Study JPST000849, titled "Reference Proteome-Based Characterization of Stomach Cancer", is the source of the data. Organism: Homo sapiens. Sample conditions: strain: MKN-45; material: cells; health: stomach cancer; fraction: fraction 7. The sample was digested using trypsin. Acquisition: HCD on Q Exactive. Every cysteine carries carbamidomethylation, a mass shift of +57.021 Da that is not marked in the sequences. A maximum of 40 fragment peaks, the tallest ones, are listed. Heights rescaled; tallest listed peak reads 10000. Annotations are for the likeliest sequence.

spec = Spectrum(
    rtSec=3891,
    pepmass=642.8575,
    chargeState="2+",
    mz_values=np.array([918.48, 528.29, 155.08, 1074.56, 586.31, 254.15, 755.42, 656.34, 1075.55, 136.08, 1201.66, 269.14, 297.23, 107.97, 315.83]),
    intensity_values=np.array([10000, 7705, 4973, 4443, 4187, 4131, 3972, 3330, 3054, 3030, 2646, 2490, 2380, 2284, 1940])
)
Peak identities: 136.08 = Y immonium | 155.08 = internal-PG | 254.15 = internal-PGV | 528.29 = y(4) | 586.31 = y(10)²⁺ | 656.34 = y(5) | 755.42 = y(6) | 918.48 = y(7) | 1074.56 = y(9)
Interpretation: LPGVYVQPSYR[Label:13C(6)] (prob. 99%)
PTMs: a heavy SILAC label on R11; Molecular formula: C54[13C]6H91N15O16; Theoretical neutral mass: 1283.6970 Da; Explained intensity: 76%; Cleavages seen: 6 of 10; From protein: AKT-interacting protein (AKTIP, Q9H8T0); Protein positions: 91-101; Neutral mass: 1283.700 Da; Order taken from the database: G3-V4, P8-R11